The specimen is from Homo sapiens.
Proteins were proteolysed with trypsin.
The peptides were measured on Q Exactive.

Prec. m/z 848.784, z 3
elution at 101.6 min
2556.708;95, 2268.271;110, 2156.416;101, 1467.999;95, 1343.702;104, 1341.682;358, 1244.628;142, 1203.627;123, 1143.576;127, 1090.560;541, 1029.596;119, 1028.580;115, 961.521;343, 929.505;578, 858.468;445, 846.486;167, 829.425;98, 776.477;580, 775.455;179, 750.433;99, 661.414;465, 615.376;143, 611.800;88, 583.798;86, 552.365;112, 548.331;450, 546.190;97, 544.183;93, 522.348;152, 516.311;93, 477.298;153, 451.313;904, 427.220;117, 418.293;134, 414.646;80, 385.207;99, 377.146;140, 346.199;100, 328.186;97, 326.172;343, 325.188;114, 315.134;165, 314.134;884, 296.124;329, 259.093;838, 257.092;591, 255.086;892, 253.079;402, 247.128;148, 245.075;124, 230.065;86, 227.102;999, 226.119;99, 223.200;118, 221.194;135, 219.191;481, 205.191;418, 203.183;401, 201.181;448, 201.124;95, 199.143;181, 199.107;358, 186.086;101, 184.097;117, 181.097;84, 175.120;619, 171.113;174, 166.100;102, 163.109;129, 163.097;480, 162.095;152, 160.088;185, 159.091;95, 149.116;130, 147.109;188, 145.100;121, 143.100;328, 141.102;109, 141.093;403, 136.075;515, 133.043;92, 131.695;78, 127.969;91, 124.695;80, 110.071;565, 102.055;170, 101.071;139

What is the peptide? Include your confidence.
[iTRAQ8plex]-TAAINADELPTDVAGGEVLLDR
P(correct): 99%

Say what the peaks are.
102.055  imm. E
175.120  y1
186.086  int AGG
296.124  int PTD-H2O
314.134  int PTD
477.298  b2
516.311  y4
548.331  b3
615.376  y5
661.414  b4
775.455  b5
846.486  b6
858.468  y8
929.505  y9
961.521  b7
1028.580  y10
1090.560  b8
1143.576  y11
1203.627  b9
1244.628  y12
1341.682  y13

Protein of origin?
Spectrin alpha chain, erythrocytic 1 (SPTA1, P02549), residues 390 to 411.